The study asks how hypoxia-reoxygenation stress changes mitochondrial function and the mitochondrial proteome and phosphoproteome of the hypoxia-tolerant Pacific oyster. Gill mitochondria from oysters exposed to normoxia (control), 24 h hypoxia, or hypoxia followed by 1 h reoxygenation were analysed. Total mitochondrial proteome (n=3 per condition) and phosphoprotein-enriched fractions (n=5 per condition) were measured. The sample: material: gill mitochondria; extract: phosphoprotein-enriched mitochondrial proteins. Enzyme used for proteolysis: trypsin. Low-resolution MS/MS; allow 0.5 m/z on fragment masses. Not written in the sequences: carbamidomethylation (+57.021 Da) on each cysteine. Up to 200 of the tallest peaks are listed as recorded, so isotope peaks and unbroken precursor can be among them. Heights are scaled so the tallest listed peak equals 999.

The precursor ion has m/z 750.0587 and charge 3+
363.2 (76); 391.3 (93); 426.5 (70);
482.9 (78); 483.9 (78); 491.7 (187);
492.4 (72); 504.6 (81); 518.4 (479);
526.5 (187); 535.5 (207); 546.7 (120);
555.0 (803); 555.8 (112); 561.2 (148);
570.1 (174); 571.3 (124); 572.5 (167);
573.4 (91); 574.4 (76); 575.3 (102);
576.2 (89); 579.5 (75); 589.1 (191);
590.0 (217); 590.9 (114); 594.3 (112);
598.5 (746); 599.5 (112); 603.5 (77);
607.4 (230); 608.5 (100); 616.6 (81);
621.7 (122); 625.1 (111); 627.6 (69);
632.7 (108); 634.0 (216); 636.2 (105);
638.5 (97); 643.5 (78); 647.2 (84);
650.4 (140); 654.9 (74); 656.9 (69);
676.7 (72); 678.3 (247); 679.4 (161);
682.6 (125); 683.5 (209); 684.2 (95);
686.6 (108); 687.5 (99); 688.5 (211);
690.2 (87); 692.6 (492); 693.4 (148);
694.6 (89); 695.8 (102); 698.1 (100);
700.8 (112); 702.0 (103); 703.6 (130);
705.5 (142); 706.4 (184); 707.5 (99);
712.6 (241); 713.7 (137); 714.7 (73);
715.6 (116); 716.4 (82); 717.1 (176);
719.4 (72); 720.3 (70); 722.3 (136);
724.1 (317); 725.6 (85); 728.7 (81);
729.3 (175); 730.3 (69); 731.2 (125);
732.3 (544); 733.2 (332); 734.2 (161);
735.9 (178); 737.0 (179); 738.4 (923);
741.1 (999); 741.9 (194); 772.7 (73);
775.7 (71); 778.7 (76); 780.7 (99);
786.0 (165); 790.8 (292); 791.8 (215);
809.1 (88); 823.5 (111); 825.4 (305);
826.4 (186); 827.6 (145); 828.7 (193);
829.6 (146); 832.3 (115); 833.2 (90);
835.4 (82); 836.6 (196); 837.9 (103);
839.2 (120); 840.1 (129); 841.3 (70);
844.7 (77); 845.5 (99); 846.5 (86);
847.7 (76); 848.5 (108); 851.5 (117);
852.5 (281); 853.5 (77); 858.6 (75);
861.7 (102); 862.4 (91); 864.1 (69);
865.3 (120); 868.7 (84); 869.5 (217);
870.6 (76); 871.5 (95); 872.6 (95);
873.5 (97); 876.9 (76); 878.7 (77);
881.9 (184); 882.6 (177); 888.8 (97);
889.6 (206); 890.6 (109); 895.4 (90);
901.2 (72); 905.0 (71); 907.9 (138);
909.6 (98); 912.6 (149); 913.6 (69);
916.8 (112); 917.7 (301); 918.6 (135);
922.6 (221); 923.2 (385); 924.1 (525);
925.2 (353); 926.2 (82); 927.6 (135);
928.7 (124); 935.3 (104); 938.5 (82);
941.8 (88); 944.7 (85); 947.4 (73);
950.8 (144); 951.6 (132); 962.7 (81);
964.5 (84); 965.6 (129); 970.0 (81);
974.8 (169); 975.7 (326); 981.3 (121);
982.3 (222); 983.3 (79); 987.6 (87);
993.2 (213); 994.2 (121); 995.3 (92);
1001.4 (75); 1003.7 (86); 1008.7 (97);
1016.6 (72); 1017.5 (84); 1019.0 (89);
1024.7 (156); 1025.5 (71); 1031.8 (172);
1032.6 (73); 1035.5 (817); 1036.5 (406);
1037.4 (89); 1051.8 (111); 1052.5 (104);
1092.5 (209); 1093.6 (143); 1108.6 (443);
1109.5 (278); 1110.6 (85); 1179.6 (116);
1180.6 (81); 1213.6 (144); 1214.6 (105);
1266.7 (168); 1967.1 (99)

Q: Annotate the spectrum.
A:
| m/z | ion |
|---|---|
| 518.4 | y9²⁺ |
| 535.5 | b9²⁺ |
| 546.7 | y10²⁺ |
| 598.5 | b11-H2O²⁺ |
| 607.4 | b11²⁺ |
| 634.0 | y12²⁺ |
| 678.3 | y6 |
| 690.2 | y13²⁺ |
| 712.6 | b13²⁺ |
| 786.0 | b14²⁺ |
| 825.4 | y7 |
| 826.4 | y7 isotope |
| 851.5 | b7-H2O |
| 852.5 | b7-NH3 |
| 853.5 | b7-NH3 isotope |
| 869.5 | b7 |
| 870.6 | b7 isotope |
| 901.2 | b16²⁺ |
| 938.5 | y8 |
| 950.8 | b17²⁺ |
| 964.5 | b8-H2O |
| 965.6 | b8-NH3 |
| 1035.5 | y9 |
| 1036.5 | y9 isotope |
| 1092.5 | y10 |
| 1093.6 | y10 isotope |
| 1179.6 | y11 |
| 1180.6 | y11 isotope |
| 1213.6 | b11 |
| 1214.6 | b11 isotope |
| 1266.7 | y12 |

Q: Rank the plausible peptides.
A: QLNRPIFISSGPLFDDVSDK
Assignment confidence: 0.99

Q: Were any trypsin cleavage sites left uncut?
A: No, none.

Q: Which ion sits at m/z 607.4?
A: m/z: 607.4 | Ion: b11²⁺ | Description: the first 11 residues (QLNRPIFISSG), charge 2+

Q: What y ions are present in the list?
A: y6, y7, y8, y9, y10, y11, y12 and y13.

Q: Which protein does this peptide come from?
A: G-protein coupled receptors family 1 profile domain-containing protein (A0A8W8MSJ6), residues 42 to 61.